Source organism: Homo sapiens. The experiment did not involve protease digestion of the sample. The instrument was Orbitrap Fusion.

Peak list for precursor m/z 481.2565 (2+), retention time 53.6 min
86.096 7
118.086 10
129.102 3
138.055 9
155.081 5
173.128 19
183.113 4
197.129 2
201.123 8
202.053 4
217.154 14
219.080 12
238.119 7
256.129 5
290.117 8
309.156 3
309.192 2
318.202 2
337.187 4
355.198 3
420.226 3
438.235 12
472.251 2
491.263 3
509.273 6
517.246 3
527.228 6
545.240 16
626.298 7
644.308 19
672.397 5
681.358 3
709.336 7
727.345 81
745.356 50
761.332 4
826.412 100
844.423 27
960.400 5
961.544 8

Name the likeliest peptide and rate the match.
AM(ox)APGTVTVV (firm)

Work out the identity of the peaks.
118.086: y1 +V
217.154: y2 +V
318.202: y3 +T
672.397: y7
219.080: b2 +AM(ox)
290.117: b3 +A
545.240: b6 +PGT
644.308: b7 +V
745.356: b8 +T
844.423: b9 +V
155.081: b2-CH4SO
527.228: b6-H2O
626.298: b7-H2O
681.358: b8-CH4SO
727.345: b8-H2O
826.412: b9-H2O
517.246: a6
472.251: precursor-H2O++
173.128: internal TV-CO
183.113: internal TV-H2O
201.123: internal TV
238.119: internal PGT-H2O
256.129: internal PGT
355.198: internal PGTV